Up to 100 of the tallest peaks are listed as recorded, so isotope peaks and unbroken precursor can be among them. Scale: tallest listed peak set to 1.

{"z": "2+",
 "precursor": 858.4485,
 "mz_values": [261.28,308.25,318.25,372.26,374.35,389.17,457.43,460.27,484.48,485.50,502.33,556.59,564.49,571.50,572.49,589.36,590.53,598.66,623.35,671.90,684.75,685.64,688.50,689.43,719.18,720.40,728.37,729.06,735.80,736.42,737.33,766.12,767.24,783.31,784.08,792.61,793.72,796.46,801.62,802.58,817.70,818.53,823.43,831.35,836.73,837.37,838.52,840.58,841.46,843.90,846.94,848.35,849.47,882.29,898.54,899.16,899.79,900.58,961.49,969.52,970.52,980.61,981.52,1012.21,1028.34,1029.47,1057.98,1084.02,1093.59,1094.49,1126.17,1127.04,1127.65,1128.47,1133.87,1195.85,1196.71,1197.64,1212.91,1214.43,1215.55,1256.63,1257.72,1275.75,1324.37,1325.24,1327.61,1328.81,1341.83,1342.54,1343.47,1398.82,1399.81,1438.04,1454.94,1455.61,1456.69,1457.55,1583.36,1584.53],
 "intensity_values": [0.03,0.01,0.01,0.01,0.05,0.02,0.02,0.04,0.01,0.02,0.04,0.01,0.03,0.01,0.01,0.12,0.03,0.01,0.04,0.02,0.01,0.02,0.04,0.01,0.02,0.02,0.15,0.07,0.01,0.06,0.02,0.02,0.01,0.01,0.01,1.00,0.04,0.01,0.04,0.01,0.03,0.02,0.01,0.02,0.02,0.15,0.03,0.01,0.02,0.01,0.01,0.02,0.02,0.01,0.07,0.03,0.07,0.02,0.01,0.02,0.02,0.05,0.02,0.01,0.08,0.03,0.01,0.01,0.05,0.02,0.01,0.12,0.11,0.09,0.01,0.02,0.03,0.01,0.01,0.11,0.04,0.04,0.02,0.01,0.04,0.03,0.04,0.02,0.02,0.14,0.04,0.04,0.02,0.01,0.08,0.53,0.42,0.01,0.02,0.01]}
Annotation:
261.28 y2
374.35 y3
389.17 b3
460.27 b4
502.33 y4
589.36 y5
590.53 y5 isotope
623.35 b5
688.50 y6
689.43 y6 isotope
736.42 b6
737.33 b6 isotope
792.61 b13 2+
980.61 y8
981.52 y8 isotope
1028.34 b8
1029.47 b8 isotope
1093.59 y9
1094.49 y9 isotope
1127.65 b9
1128.47 b9 isotope
1196.71 b10-H2O
1197.64 b10-H2O isotope
1214.43 b10
1215.55 b10 isotope
1256.63 y10
1257.72 y10 isotope
1327.61 y11
1328.81 y11 isotope
1342.54 b11
1343.47 b11 isotope
1398.82 y12
1399.81 y12 isotope
1455.61 b12
1456.69 b12 isotope
Putative peptide: [+57.0215]-M[+15.9949]LAAYLYEVSQLKN - 75%
Precursor neutral mass: 1714.882 Da

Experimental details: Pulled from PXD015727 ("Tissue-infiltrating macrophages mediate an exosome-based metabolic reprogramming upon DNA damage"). Derived from Mus musculus. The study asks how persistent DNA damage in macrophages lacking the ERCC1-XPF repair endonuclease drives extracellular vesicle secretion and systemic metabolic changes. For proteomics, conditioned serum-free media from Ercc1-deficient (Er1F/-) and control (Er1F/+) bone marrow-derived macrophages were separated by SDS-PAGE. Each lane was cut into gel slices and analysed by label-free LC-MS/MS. Experimental condition: run type: fraction series; material: bone marrow-derived macrophage conditioned medium; medium: serum-free medium; time: 24 hours culture; extract: SDS-PAGE gel slices, in-gel trypsin digest. Enzyme: trypsin. What were the spectra measured on? LTQ Orbitrap. Fragment tolerance: 0.5 m/z.